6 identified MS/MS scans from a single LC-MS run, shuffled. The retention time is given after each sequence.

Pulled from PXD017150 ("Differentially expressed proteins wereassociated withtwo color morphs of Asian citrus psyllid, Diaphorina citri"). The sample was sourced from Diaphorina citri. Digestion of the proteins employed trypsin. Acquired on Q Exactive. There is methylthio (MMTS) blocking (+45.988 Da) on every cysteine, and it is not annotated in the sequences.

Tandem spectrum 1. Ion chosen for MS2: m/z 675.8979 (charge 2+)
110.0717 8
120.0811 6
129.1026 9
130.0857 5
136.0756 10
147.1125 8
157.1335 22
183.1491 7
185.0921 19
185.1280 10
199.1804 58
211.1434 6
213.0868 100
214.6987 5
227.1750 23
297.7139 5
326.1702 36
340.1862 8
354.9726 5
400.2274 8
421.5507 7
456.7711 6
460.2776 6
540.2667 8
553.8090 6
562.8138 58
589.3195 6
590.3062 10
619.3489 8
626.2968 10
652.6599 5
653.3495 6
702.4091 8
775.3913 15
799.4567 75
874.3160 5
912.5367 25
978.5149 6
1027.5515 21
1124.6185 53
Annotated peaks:
y1-H2O 129.10
y1-NH3 130.09
y1 147.11
int(AL-CO) 157.13
int(LP-CO) 183.15
int(PD-CO) 185.09
int(AL) 185.13
a2 199.18
int(LP) 211.14
int(PD) 213.09
b2 227.18
int(LPD) 326.17
int(PLE) 340.19
y7²⁺ 400.23
y8²⁺ 456.77
y4 460.28
int(PLEEA) 540.27
y10-H2O²⁺ 553.81
y10²⁺ 562.81
y5 589.32
y11²⁺ 619.35
int(PLEEAL) 653.35
y6 702.41
y7 799.46
y8 912.54
y9 1027.55
y10 1124.62
Possible peptides:
1. ILPDLPLEEALK (confidence 0.99)
RT: 64.6 min

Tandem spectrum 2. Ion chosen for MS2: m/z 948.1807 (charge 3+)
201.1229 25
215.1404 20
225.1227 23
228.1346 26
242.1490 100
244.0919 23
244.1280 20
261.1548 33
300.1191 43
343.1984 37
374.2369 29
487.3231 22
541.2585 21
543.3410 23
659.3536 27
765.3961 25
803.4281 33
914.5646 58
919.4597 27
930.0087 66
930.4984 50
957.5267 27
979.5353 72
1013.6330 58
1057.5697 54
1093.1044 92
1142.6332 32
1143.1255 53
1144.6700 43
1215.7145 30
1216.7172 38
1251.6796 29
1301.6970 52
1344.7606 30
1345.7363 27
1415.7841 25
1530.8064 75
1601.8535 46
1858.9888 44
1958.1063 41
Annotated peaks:
int(SL) 201.12
b2-NH3 225.12
int(LN) 228.13
b2 242.15
y2-NH3 244.13
y2 261.15
b3 343.20
y3 374.24
y4 487.32
b5-H2O 541.26
y8 914.56
y18²⁺ 930.01
y19²⁺ 979.54
y9 1013.63
y21²⁺ 1057.57
y22²⁺ 1093.10
y23²⁺ 1142.63
y23²⁺ 13C 1143.13
y10 1144.67
y11 1215.71
y11 13C 1216.72
y12 1344.76
y13 1415.78
y14 1530.81
y15 1601.85
y18 1858.99
Possible peptides:
1. LQTSEVAGVVGSLADAEAMVALKDLLNK (confidence 0.99)
RT: 95.1 min

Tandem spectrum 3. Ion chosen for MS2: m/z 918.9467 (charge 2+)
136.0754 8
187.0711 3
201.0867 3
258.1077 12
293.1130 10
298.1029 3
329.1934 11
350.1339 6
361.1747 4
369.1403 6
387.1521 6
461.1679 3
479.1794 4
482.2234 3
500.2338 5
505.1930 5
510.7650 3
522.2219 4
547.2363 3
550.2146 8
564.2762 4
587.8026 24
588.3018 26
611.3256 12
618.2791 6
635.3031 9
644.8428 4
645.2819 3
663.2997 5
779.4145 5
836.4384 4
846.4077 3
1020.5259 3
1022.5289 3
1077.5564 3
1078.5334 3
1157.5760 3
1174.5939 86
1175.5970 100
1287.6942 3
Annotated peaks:
immonium Y 136.08
int(EG) 187.07
int(EA) 201.09
int(GEA) 258.11
b2 293.11
y3 329.19
b3 350.13
int(EGEA) 387.15
b4-H2O 461.17
b4 479.18
y11²⁺ 510.77
a5 522.22
b5 550.21
y13²⁺ 587.80
y13²⁺ 13C 588.30
y6 611.33
a6 635.30
b6-H2O 645.28
b6 663.30
y8 779.41
y9 836.44
y11 1020.53
y13-NH3 1157.58
y13 1174.59
y13 13C 1175.60
Possible peptides:
1. YEGEAIPGPSGPAPGQPGR (confidence 0.99)
RT: 31.0 min

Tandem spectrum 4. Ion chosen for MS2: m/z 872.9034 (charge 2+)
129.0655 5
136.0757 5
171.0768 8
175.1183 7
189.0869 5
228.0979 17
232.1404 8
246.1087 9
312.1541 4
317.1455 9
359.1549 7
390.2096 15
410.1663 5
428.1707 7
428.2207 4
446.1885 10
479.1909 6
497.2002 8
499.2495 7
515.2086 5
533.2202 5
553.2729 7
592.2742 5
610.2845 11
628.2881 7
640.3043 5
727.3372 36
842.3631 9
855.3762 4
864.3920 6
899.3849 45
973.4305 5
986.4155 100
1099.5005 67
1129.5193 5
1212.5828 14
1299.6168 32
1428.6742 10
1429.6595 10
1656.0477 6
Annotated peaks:
int(GA) 129.07
immonium Y 136.08
b2-H2O 171.08
y1 175.12
b2 189.09
b3-H2O 228.10
y2 232.14
b3 246.11
b4 317.15
int(TGAE) 359.15
y4 390.21
b5 446.19
b6-H2O 515.21
b6 533.22
y5 553.27
b7-H2O 628.29
y6 640.30
y7 727.34
y8 842.36
precursor-NH3²⁺ 864.39
y9 899.38
y10 986.42
y11 1099.50
y12 1212.58
y13 1299.62
Possible peptides:
1. STGAESLLSGDSSYGTGR (confidence 0.99)
RT: 38.0 min

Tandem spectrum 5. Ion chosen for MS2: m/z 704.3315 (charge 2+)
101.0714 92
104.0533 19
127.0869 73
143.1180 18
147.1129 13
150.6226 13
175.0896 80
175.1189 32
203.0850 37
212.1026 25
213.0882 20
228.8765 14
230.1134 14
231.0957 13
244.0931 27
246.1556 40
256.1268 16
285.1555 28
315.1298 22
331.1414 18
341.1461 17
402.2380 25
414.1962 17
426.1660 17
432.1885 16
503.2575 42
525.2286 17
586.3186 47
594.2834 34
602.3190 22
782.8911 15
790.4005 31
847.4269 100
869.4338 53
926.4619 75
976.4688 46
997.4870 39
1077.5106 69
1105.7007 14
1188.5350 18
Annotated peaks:
immonium Q 101.07
immonium M 104.05
a2 175.09
y1 175.12
b2 203.09
int(QT-H2O) 212.10
int(TE-H2O) 213.09
int(QT) 230.11
int(TE) 231.10
y2 246.16
b3 331.14
b4 432.19
y4 503.26
y11-H2O²⁺ 594.28
y5 602.32
y7 790.40
y8 847.43
y9 976.47
y10 1077.51
y11-NH3 1188.54
Possible peptides:
1. AMQTEGSTVQEAR (confidence 0.99)
RT: 14.1 min

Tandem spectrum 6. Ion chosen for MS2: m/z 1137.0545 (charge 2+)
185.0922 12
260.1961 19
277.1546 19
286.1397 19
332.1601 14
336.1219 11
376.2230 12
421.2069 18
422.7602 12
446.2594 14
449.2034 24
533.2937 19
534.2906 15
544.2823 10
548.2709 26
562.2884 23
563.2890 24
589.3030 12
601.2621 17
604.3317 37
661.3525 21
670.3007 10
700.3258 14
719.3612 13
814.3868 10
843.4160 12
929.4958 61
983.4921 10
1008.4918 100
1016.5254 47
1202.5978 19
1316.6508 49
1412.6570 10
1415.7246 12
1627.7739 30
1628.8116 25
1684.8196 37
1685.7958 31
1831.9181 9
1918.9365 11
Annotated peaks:
int(PS) 185.09
y2 260.20
int(PSF) 332.16
y4 446.26
y5 533.29
b6 589.30
int(PSFGPD) 601.26
y6 604.33
y7 719.36
y15²⁺ 814.39
y9 929.50
y19²⁺ 1008.49
y10 1016.53
y11 1202.60
y12 1316.65
y13 1415.72
y15 1627.77
y16 1684.82
y17 1831.92
y18 1918.94
Possible peptides:
1. TGVPSFGPDVNWSPLDASGELK (confidence 0.99)
RT: 69.4 min